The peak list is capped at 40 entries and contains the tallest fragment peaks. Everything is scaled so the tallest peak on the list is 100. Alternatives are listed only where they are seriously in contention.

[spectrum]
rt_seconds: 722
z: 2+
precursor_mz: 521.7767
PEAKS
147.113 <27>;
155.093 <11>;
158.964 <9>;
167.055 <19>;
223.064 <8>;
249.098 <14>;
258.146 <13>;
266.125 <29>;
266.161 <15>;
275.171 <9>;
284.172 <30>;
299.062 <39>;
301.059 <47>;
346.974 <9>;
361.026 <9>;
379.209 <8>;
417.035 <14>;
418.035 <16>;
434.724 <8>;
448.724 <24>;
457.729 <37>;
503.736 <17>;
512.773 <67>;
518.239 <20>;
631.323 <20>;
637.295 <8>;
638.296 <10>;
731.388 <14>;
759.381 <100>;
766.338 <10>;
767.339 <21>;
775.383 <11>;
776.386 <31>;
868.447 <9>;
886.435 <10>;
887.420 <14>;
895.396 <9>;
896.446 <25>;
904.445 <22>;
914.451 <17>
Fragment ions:
| m/z | ion |
|---|---|
| 759.381 | b6+ |
| 512.773 | precursor-H2O++ |
| 284.172 | y2+ |
| 147.113 | y1+ |
| 896.446 | b7+ |
| 448.724 | b7++ |
| 518.239 | b4+ |
| 631.323 | b5+ |
| 266.161 | y2-H2O+ |
| 731.388 | a6+ |
| 868.447 | a7+ |
| 434.724 | y7-H2O++ |
What it could be:
1. RMTEIQHK (prob. 0.99)
Formula: C43H75N15O13S | Theoretical neutral mass: 1041.5389 Da | Precursor mass error: -0.1 ppm | Matched intensity: 43% | Backbone bonds with an ion: 4 of 7 | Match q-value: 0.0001 | From protein: ATP-dependent RNA helicase DDX18 (Ddx18, Q8K363) | Location: 191-198 | Taxon: Mus musculus
Probable co-eluting peptide: HQLEEEQK (2+, m/z 520.75): b2+ 266.125, y2+ 275.171, b3+ 379.209, b5+ 637.295, b6+ 766.338, y6+ 775.383

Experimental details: The sample was prepared from Mus musculus. The proteins had been digested by trypsin. Fragmentation technique: HCD.